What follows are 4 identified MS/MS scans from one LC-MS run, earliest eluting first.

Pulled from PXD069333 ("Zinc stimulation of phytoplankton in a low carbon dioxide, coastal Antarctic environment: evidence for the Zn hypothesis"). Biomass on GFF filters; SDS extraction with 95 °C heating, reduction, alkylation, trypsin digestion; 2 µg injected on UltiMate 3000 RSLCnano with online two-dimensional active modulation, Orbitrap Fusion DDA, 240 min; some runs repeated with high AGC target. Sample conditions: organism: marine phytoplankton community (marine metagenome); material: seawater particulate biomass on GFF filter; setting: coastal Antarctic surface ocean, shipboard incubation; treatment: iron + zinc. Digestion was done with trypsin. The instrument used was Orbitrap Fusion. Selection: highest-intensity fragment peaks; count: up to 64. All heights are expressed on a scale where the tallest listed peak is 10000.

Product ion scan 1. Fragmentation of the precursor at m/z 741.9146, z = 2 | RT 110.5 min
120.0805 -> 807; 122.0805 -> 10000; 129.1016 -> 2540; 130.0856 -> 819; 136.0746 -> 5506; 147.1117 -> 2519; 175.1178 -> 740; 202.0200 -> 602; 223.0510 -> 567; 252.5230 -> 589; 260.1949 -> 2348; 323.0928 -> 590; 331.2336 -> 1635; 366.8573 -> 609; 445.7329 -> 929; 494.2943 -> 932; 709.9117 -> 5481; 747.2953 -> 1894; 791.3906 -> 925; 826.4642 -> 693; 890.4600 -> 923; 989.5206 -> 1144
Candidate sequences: {"KTVTVM[Oxidation]DVVYALK": "99%"}
Fragment ions:
* 147.1117 = y1
* 260.1949 = y2
* 331.2336 = y3
* 494.2943 = y4
* 791.3906 = b7
* 890.4600 = b8
* 445.7329 = b8(2+)
* 989.5206 = b9
* 129.1016 = y1-H2O
* 130.0856 = y1-NH3
* 826.4642 = b8-CH4SO
* 709.9117 = p-CH4SO(2+)
* 136.0746 = Y immonium

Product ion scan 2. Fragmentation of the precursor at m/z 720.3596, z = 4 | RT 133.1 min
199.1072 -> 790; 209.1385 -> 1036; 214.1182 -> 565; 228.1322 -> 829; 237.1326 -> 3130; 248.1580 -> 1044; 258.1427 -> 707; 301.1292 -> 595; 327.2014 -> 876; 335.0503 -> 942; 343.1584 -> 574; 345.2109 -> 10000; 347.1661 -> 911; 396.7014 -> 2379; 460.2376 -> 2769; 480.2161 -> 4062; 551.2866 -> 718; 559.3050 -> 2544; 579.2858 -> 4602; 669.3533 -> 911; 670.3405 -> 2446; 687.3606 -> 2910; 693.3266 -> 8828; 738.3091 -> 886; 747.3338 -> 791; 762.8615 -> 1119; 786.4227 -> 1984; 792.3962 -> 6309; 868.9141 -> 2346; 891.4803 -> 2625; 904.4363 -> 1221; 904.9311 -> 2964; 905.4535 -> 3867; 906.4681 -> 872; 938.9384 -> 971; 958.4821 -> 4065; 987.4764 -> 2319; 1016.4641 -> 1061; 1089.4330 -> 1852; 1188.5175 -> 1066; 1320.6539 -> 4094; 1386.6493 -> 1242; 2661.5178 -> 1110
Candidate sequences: {"HVENVNVLVSTYHDEALGDVQVDPTK": "99%"}
Fragment ions:
* 248.1580 = y2
* 345.2109 = y3
* 460.2376 = y4
* 559.3050 = y5
* 687.3606 = y6
* 786.4227 = y7
* 958.4821 = y9
* 1386.6493 = y13
* 987.4764 = y18(2+)
* 237.1326 = b2
* 480.2161 = b4
* 579.2858 = b5
* 693.3266 = b6
* 347.1661 = b6(2+)
* 792.3962 = b7
* 396.7014 = b7(2+)
* 868.9141 = b15(2+)
* 904.4363 = b16(2+)
* 327.2014 = y3-H2O
* 669.3533 = y6-H2O
* 670.3405 = y6-NH3
* 209.1385 = a2
* 551.2866 = a5
* 199.1072 = internal PT
* 214.1182 = internal NV
* 228.1322 = internal VQ
* 301.1292 = internal YH
* 343.1584 = internal VEN

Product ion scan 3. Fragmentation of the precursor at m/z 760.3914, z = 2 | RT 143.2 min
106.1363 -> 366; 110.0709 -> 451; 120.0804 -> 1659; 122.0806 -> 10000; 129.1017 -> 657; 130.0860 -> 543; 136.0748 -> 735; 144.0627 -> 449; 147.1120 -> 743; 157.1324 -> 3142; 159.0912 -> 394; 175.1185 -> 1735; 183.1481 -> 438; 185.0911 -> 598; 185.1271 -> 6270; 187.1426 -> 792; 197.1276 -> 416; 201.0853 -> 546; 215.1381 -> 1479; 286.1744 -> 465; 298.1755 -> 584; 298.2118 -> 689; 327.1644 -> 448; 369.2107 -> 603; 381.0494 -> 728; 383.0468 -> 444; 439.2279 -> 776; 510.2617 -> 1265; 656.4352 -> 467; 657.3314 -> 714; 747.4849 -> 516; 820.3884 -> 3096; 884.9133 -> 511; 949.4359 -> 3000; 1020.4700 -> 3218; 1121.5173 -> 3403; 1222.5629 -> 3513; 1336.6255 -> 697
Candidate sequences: {"LALTTAEYFAYTR": "99%"}
Fragment ions:
* 175.1185 = y1
* 439.2279 = y3
* 510.2617 = y4
* 657.3314 = y5
* 820.3884 = y6
* 949.4359 = y7
* 1020.4700 = y8
* 1121.5173 = y9
* 1222.5629 = y10
* 185.1271 = b2
* 298.2118 = b3
* 157.1324 = a2
* 187.1426 = internal LT-CO
* 197.1276 = internal LT-H2O
* 201.0853 = internal AE
* 215.1381 = internal LT
* 286.1744 = internal ALT
* 120.0804 = F immonium
* 136.0748 = Y immonium

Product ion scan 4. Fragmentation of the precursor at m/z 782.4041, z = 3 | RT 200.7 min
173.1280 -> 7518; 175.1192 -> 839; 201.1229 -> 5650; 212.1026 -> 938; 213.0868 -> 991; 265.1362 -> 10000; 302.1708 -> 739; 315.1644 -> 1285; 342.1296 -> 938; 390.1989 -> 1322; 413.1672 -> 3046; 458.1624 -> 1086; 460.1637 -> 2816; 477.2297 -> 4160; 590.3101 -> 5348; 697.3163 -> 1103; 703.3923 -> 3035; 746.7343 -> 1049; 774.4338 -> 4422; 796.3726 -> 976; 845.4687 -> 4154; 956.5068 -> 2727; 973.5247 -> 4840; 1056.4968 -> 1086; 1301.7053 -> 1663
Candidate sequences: {"SINPDEAVAFGATVQAAILSGADK": "90%"}
Fragment ions:
* 390.1989 = y4
* 477.2297 = y5
* 590.3101 = y6
* 703.3923 = y7
* 774.4338 = y8
* 845.4687 = y9
* 973.5247 = y10
* 1301.7053 = y14
* 201.1229 = b2
* 315.1644 = b3
* 956.5068 = y10-NH3
* 173.1280 = a2
* 212.1026 = internal NP
* 213.0868 = internal PD
* 342.1296 = internal PDE
* 413.1672 = internal PDEA